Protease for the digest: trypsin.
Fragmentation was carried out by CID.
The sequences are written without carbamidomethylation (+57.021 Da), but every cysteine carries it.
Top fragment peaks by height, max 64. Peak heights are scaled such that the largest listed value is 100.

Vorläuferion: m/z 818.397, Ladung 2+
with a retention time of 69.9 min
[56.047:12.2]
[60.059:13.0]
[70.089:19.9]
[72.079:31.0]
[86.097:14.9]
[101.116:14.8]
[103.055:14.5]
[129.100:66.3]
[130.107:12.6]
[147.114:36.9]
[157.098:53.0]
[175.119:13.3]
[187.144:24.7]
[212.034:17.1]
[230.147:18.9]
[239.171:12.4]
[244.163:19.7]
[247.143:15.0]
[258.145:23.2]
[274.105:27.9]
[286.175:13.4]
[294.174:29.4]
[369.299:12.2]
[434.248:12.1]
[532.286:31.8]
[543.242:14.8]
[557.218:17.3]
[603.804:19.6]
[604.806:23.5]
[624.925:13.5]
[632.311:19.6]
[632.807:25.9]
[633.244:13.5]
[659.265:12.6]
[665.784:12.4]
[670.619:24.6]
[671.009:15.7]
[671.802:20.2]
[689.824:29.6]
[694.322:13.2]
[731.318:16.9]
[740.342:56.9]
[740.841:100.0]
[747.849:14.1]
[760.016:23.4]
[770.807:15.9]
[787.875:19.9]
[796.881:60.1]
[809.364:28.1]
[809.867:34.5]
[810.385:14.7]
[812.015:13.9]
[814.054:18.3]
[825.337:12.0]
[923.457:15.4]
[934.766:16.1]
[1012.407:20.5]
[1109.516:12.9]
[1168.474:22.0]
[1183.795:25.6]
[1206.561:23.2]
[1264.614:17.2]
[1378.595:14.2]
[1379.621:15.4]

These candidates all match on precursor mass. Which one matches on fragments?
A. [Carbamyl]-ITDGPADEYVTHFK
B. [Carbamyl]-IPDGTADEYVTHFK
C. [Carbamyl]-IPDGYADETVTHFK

Option: A; peptide: [Carbamyl]-ITDGPADEYVTHFK. Matches (b and y ions) = 12 for A, 7 for B and 5 for C.

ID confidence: 0.85
Peak annotations:
72.079	immonium V
86.097	immonium L/I
147.114	y1
157.098	b1
230.147	a2
258.145	b2
274.105	internal TDG
532.286	y4
603.804	y10^2
632.311	y11^2
632.807	y11^2 13C
671.802	b12^2
689.824	y12^2
740.342	y13^2
740.841	y13^2 13C
809.867	parent-17^2
923.457	y7
1109.516	y9
1206.561	y10